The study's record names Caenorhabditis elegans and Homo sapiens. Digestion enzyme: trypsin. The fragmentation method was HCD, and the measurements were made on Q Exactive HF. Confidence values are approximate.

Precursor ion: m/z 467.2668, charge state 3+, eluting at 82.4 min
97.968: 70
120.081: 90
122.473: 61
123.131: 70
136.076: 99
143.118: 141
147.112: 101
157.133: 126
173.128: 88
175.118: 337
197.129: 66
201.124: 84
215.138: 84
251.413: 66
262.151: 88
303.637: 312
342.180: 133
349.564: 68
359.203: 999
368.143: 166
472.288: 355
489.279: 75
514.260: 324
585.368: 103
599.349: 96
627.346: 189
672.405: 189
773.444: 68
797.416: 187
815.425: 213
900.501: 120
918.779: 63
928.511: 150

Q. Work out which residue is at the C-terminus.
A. R, arginine.

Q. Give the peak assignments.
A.
175.118: y1+ +R
262.151: y2+ +S
359.203: y3+ +P
472.288: y4+ +L
585.368: y5+ +L
672.405: y6+ +S
773.444: y7+ +T
514.260: b4+
627.346: b5+ +I
815.425: b7+ +TS
928.511: b8+ +L
342.180: y3-NH3+
797.416: b7-H2O+
599.349: a5+
173.128: int(SL-CO)
197.129: int(IT-H2O)
201.124: int(SL)
215.138: int(IT)

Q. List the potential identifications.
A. {"DRIEITSLLPSR": "99%"}

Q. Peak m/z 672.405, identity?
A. You are looking at y6+ at m/z 672.405, which corresponds to the last 6 residues (SLLPSR), charge 1+.